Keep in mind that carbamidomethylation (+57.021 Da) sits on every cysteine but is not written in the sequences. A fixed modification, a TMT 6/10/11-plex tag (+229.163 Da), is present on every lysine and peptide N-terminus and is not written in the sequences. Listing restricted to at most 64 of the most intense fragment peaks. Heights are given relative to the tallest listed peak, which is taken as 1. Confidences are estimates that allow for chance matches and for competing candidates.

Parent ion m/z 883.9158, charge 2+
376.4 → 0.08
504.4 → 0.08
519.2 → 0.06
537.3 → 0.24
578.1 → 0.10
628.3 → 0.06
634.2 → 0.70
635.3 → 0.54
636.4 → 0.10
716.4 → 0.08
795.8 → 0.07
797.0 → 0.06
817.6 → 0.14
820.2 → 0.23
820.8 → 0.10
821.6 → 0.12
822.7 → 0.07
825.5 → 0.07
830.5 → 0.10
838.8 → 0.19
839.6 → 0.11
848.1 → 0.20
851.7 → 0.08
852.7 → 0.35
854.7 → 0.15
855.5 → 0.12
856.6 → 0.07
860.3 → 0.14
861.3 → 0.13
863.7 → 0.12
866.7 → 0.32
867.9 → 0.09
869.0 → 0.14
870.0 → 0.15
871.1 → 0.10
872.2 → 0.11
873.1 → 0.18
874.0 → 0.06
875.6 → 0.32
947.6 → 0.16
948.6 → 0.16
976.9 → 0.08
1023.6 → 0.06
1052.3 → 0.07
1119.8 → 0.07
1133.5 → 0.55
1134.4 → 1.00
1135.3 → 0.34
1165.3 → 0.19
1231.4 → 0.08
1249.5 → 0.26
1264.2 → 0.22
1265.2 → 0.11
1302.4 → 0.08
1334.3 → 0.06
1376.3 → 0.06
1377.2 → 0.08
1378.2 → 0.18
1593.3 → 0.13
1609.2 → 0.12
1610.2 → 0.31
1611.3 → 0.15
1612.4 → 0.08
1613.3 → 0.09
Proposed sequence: CEDGEACIVLSER
Assignment confidence: 99%
Theoretical neutral mass: 1765.8178 Da | Error: -0.4 ppm | Explained intensity: 18% | Bonds covered: 5 of 12 | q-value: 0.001 | Neutral mass: 1765.817 Da | Stretches of unproven order: C1-E2, G4-E5, A6-C7, I8-V9, L10-R13
Ion assignments: y4+ 504.4; y6+ 716.4; y8+ 947.6; y10+ 1133.5; b2+ 519.2; b3+ 634.2; b5+ 820.2; y11-NH3+ 1231.4

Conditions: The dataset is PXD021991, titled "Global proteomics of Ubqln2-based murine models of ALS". The study covers Homo sapiens and Mus musculus. Sample details: material: hippocampus; tmt channels: Ubqln2 knockout and wild type littermates mixed; method: TMT10-plex SPS-MS3, Orbitrap Fusion; fraction: 4. Cleavage enzyme: trypsin. Precursors were fragmented using CID. The fragment scans are low resolution (about ±0.5 m/z).